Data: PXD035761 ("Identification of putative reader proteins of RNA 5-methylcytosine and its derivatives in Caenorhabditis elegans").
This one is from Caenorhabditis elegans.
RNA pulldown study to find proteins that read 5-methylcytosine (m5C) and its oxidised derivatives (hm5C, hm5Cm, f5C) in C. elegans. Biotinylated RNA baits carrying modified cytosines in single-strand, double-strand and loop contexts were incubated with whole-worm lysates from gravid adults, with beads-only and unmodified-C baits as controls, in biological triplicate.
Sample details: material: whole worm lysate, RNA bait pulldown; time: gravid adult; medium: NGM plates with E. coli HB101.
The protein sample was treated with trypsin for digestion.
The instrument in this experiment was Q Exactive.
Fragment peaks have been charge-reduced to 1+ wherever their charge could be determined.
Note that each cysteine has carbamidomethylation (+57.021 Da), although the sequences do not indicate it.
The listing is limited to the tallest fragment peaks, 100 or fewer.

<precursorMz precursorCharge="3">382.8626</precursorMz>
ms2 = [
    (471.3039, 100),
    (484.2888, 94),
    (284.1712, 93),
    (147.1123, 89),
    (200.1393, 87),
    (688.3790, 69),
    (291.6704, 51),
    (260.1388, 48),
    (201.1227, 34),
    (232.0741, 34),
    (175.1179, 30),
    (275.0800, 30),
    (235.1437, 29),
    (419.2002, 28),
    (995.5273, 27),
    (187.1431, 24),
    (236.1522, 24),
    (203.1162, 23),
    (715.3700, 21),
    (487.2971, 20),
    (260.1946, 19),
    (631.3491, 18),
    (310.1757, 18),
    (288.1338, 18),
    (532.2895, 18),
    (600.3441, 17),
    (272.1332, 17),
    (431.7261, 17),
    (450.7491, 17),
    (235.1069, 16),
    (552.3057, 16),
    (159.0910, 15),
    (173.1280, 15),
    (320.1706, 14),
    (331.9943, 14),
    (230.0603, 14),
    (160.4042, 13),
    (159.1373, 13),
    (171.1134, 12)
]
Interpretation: ACNLGFSIHK
P(correct): 0.99
Formula: C50H79N15O14S | Calculated mass: 1145.5652 Da | Mass error: +0.7 ppm | Share of listed intensity explained: 32% | Backbone bonds with an ion: 6 of 9 | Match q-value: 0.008 | Taxon: Caenorhabditis elegans | Measured neutral mass: 1145.566 Da
Peaks accounted for: y(4) at 484.2888, y(2) at 284.1712, y(1) at 147.1123, y(6) at 688.3790, b(2) at 232.0741, y(5) at 631.3491